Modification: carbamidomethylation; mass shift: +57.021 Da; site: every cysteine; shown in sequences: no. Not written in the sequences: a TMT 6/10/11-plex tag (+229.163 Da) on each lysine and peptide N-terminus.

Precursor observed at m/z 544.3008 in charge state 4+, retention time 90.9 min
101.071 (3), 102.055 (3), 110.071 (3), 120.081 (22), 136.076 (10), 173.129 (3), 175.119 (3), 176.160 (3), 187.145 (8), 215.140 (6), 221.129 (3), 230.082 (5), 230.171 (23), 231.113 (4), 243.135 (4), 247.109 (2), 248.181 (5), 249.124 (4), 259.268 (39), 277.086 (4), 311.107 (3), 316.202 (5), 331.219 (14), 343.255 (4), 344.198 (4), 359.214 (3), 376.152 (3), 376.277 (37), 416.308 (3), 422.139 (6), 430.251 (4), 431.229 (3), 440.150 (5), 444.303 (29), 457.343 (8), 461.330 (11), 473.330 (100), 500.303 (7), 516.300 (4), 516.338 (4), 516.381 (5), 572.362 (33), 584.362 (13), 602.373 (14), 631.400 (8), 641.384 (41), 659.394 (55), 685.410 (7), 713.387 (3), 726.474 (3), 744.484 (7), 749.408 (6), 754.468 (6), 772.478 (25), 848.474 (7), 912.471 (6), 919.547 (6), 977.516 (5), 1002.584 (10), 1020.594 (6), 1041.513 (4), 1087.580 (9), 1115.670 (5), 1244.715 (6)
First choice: TLQSLFTIEYM[Oxidation]EPK
Assignment confidence: 99%
Modified residues: oxidation on M11
Molecular formula: C94[13C]8H162N18[15N]2O29S
Calculated monoisotopic mass: 2173.1746 Da
Explained intensity: 80%
Backbone bonds with an ion: 13 of 13
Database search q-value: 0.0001
Peak assignments: 473.330: y2, 659.394: b4, 641.384: b4-18, 376.277: y1, 572.362: b3, 444.303: b2, 772.478: b5, 230.171: tag ion, 120.081: imm(F), 602.373: y3, 331.219: b1, 584.362: y3-18, 1002.584: b7-18, 136.076: imm(Y), 631.400: a4, 187.145: internal TI-28, 848.474: y5-64, 685.410: y4-64, 744.484: a5, 1020.594: b7, 754.468: b5-18, 422.139: internal EYM[Oxidation]-18, 215.140: internal TI, 912.471: y5, 749.408: y4, 919.547: b6, 1244.715: b9-18, 977.516: y6-64, 440.150: internal EYM[Oxidation], 1115.670: b8-18, 231.113: internal FT-18, 277.086: internal M[Oxidation]E, 243.135: internal IE, 249.124: internal FT, 1041.513: y6, 416.308: a2, 102.055: imm(E), 311.107: internal YM[Oxidation], 101.071: imm(Q), 221.129: internal FT-28

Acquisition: The sample under study is from Bacillus subtilis PY79. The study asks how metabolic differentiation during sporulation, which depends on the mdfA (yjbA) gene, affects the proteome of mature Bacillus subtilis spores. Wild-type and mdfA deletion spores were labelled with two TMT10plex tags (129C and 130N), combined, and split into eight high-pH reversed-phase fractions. Recorded for this sample: strain: PY79; material: mature spores; extract: high pH reversed-phase peptide fraction; fraction: 5. Proteins were cut into peptides with trypsin. Run on Orbitrap Fusion.